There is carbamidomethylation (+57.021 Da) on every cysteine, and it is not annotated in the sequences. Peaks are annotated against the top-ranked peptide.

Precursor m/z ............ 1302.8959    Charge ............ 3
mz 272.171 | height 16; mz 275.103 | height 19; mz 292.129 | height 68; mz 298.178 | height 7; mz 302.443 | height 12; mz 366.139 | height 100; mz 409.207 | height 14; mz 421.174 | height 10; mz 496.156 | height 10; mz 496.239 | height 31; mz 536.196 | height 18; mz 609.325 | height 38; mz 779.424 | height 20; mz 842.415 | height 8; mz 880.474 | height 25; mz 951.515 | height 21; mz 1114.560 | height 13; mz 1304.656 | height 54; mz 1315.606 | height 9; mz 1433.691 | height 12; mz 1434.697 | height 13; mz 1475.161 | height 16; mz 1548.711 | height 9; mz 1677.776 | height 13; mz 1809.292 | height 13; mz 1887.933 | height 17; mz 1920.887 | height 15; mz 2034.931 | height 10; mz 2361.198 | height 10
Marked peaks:
275.103 b2-NH3
292.129 b2
409.207 y3
421.174 b3
496.239 y4
536.196 b4
609.325 y5
779.424 y7
880.474 y8
951.515 y9
1114.560 y10
1315.606 y11-NH3
1433.691 y12
1434.697 y12 13C
1548.711 y13
1677.776 y14
2034.931 y17
Sequence: YQEDTCYGDAGSAFAVHDLEEDTW(+31.99)YATGILSFDK
How sure: tentative

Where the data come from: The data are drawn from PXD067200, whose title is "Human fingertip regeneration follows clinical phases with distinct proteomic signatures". Origin (species): Homo sapiens. Wound fluid proteins separated by gel; gel regions excised, reduced, alkylated, in-gel trypsin digested; retention time peptide standards spiked; nano-LC with trap column, 90 min gradient; Q Exactive HF data-dependent acquisition, label-free. Experimental condition: material: wound fluid; clinical group: fingertip amputation wound; treatment: silicone finger cap. The proteins underwent trypsin digestion. The instrument in this experiment was Q Exactive HF.